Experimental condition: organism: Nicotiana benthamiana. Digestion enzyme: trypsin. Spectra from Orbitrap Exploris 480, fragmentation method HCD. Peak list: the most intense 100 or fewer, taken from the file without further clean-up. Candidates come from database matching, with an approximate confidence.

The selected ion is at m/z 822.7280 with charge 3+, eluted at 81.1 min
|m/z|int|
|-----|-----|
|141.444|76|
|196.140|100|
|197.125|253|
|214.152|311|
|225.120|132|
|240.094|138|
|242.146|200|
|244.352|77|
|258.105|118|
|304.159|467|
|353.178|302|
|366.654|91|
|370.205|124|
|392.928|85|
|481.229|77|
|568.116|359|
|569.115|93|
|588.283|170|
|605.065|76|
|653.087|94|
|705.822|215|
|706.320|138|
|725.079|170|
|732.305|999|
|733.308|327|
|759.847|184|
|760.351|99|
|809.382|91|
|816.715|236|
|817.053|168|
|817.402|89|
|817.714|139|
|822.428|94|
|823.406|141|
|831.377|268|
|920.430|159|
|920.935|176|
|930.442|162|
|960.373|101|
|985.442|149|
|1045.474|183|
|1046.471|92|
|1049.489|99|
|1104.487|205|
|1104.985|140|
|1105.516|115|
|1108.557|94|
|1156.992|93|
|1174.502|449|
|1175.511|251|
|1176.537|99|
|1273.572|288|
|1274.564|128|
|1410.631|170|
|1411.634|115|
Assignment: QLQQETGASIHVEDVVPESDER
P(correct): 99%
Other contenders: -
Theoretical neutral mass: 2465.1670 Da
Precursor error: -2.0 ppm
Bonds covered: 11 of 21
Precursor neutral mass: 2465.162 Da
Annotation: int. VP at 197.125, a2 at 214.152, b2-NH3 at 225.120, int. QE-H2O at 240.094, b2 at 242.146, int. QE at 258.105, y2 at 304.159, b3-NH3 at 353.178, y6^2+ at 366.654, b3 at 370.205, b4-NH3 at 481.229, b11-H2O^2+ at 588.283, y12^2+ at 705.822, y12^2+ isotope at 706.320, y6 at 732.305, y6 isotope at 733.308, b14-H2O^2+ at 759.847, b14-H2O^2+ isotope at 760.351, b15-H2O^2+ at 809.382, parent-H2O^3+ at 816.715, parent-H2O^3+ isotope at 817.053, y7 at 831.377, y17^2+ at 920.430, y17^2+ isotope at 920.935, y8 at 930.442, y9 at 1045.474, y9 isotope at 1046.471, y20-NH3^2+ at 1104.487, y20-NH3^2+ isotope at 1104.985, y10 at 1174.502, y10 isotope at 1175.511, b11-NH3 at 1176.537, y11 at 1273.572, y11 isotope at 1274.564, y12 at 1410.631, y12 isotope at 1411.634